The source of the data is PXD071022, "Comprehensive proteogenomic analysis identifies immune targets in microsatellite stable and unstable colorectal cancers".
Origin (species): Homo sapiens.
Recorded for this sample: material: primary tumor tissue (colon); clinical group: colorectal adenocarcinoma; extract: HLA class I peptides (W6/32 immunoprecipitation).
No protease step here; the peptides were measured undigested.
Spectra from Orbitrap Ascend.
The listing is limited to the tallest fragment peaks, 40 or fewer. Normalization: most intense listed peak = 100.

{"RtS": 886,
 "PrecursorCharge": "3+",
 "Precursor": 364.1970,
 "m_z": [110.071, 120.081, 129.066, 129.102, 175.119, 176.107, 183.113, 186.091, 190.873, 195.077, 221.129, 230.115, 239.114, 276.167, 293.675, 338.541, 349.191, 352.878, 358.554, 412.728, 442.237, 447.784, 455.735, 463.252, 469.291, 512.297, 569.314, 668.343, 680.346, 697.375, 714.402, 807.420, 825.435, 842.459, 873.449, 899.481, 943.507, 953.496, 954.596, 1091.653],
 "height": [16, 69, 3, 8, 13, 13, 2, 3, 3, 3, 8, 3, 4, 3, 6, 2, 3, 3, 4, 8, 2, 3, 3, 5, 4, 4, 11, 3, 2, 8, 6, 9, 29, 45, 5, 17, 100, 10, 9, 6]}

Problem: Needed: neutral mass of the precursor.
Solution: A neutral mass of 1089.569 Da follows from (m/z − 1.00728) × 3.

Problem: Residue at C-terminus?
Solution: Arginine (R).

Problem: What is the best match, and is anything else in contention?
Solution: FTQQGPRTR (confident)

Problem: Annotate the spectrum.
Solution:
- imm. F, 120.081
- y1, 175.119
- a2, 221.129
- internal-TQ, 230.115
- y2, 276.167
- y5²⁺, 293.675
- a3, 349.191
- y7-H2O²⁺, 412.728
- y8-H2O²⁺, 463.252
- y4-NH3, 512.297
- y5-NH3, 569.314
- y6-NH3, 697.375
- y6, 714.402
- y7-NH3, 825.435
- y7, 842.459
- y8, 943.507

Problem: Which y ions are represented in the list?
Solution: y1, y2, y5, y6, y7 and y8.

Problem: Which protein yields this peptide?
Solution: Tropomodulin-3 (TMOD3, Q9NYL9), residues 322 to 330.